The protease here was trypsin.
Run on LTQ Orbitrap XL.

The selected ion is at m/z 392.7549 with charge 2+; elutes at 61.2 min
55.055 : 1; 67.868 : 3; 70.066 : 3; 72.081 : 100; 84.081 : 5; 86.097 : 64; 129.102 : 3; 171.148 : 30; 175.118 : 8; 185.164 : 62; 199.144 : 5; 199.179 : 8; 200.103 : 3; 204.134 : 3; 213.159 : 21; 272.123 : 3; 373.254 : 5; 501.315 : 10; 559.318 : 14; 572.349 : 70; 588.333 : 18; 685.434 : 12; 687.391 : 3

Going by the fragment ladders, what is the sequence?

The neutral mass calculated from the precursor m/z 392.7549 and charge 2+ is 783.495 Da.

From a start of water plus a proton (19.018), the y ions read from the C-terminal end:
y1 175.118: +156.100 = R
y3 373.254: +198.136 = a mass that would fit V + V
y4 501.315: +128.061 = Q
y5 572.349: +71.034 = A
y6 685.434: +113.085 = L/I
Whole peptide (MH+) minus the last y ion: 99.07 = V

These steps get as far as VLAQ{198.136}R, leaving the gaps open. Leu and Ile weigh the same, so both are written L.

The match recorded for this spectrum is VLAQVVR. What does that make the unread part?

VV accounts for the 198.136 gap (calc. 198.137).
Calculated mass 783.497 Da; observed 783.495 Da.

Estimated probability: 0.99
Explained peaks: 72.081 is V immonium | 86.097 is L/I immonium | 171.148 is internal VV-CO | 175.118 is y1 | 185.164 is a2 | 199.144 is internal VV | 200.103 is internal AQ | 213.159 is b2 | 373.254 is y3 | 501.315 is y4 | 572.349 is y5 | 685.434 is y6